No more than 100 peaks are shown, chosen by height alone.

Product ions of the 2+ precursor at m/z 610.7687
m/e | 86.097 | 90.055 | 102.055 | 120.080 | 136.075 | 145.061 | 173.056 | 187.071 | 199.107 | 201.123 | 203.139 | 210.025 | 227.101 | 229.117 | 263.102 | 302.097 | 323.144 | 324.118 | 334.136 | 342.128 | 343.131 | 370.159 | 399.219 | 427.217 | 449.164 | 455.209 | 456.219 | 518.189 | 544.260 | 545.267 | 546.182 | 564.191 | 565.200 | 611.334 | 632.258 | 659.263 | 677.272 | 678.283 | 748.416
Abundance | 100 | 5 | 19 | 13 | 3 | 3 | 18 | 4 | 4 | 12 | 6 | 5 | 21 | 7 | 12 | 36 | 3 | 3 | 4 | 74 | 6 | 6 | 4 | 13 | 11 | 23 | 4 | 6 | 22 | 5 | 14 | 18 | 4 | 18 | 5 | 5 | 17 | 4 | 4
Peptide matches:
1) DGEFDLPEDLA | 0.99
Molecular formula: C53H77N11O22
Monoisotopic mass: 1219.5245 Da
Error: -1.3 ppm
Intensity explained: 86%
Source protein: DUF397 domain-containing protein (RAM_08575, A0A9R0NT87)
Measured neutral mass: 1219.523 Da
Residues whose order the peaks leave open: D1-G2, P7-D9
Fragment ions:
m/z 90.055: y1
m/z 203.139: y2
m/z 544.260: y5
m/z 173.056: b2
m/z 302.097: b3
m/z 449.164: b4
m/z 564.191: b5
m/z 677.272: b6
m/z 546.182: b5-H2O
m/z 659.263: b6-H2O
m/z 145.061: a2
m/z 187.071: int. GE
m/z 199.107: int. PE-CO
m/z 201.123: int. DL-CO
m/z 227.101: int. PE
m/z 229.117: int. DL
m/z 263.102: int. FD
m/z 324.118: int. PED-H2O
m/z 334.136: int. GEF
m/z 342.128: int. PED
m/z 455.209: int. DLPE
m/z 86.097: Imm-L/I
m/z 102.055: Imm-E
m/z 120.080: Imm-F
m/z 343.131: int. PED+i
m/z 545.267: y5+i

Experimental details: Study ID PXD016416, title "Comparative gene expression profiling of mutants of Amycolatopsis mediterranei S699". Sampled organism(s): Amycolatopsis mediterranei S699. Conditions of this sample: material: cells. Protease used: trypsin. Analysis was carried out on Q Exactive.